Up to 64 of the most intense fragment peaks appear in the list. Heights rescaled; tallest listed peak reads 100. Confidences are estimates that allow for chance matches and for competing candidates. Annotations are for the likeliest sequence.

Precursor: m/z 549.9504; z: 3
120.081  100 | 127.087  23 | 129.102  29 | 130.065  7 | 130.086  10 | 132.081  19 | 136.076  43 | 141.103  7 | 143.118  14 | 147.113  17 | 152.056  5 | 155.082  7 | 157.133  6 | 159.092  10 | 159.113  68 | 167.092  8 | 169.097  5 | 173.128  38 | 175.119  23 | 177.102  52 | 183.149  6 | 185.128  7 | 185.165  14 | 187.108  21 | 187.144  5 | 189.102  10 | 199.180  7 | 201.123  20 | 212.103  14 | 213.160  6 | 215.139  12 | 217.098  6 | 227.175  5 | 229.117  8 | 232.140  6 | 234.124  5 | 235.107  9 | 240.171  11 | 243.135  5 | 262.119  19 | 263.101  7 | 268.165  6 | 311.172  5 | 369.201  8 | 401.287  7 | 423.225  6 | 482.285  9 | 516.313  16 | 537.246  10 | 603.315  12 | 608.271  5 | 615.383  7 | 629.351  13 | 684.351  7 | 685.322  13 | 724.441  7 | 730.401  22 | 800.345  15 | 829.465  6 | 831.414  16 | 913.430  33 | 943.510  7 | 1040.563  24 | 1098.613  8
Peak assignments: y1 +R at 175.119, y2 +G at 232.140, y3 +H at 369.201, y4 +L at 482.285, y5 +F at 629.351, y6 +T at 730.401, y7 +V at 829.465, y8 +N at 943.510, y9 +P at 1040.563, b2 +(+57.02)-FG at 262.119, b4 +FQ at 537.246, a1 at 177.102, a2 at 234.124, PNV internal at 311.172, imm F at 120.081
Best hit: (+57.02)-FGFQAPNVTFLHGR
Confidence: moderate
Measured neutral mass: 1646.829 Da

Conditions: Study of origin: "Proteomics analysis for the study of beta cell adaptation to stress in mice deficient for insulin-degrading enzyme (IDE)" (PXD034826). Species of origin: Mus musculus. Sample details: strain: NOD; material: pancreatic islets. Enzyme: trypsin. Spectrometer: timsTOF. Note that fragments of known charge are reported as if singly charged.